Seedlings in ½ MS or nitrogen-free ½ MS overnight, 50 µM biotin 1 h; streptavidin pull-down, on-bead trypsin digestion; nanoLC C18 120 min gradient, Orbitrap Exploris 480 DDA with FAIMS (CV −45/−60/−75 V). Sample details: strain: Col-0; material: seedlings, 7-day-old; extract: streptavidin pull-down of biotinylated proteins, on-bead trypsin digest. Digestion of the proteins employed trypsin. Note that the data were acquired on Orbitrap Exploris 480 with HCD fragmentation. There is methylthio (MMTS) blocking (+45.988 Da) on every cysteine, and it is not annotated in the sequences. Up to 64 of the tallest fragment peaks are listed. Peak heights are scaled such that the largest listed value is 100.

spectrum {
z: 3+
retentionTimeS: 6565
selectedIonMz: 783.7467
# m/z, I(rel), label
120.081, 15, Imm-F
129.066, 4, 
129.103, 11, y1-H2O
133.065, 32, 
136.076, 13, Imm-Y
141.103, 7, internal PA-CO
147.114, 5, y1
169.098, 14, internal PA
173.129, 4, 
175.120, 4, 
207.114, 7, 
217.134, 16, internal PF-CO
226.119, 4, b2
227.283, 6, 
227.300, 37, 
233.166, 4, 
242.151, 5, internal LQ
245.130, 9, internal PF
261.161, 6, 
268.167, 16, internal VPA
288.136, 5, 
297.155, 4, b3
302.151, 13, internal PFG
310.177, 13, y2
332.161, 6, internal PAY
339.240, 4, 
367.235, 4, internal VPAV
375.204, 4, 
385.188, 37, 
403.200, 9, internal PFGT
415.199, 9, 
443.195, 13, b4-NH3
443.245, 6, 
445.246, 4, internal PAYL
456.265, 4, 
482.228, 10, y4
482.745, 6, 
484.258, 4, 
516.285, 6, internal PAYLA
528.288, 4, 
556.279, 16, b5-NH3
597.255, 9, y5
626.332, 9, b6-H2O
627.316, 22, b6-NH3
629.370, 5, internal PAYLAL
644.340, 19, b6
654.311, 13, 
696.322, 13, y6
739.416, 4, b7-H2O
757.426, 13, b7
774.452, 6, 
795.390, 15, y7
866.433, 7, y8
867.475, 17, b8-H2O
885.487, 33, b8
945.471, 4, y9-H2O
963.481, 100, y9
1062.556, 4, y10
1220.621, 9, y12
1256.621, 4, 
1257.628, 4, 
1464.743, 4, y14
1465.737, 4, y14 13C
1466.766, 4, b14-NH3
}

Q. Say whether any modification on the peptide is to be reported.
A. Negative.

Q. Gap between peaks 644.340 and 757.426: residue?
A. Gap of 113.086 observed, consistent with residue mass 113.084 for leucine or isoleucine (L/I).

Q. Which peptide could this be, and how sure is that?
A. QPAYLALQPFGTVPAVVDGDYK - 90%

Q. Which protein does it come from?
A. Glutathione S-transferase F9 (GSTF9, O80852), residues 41 to 62.

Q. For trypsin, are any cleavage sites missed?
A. No, none.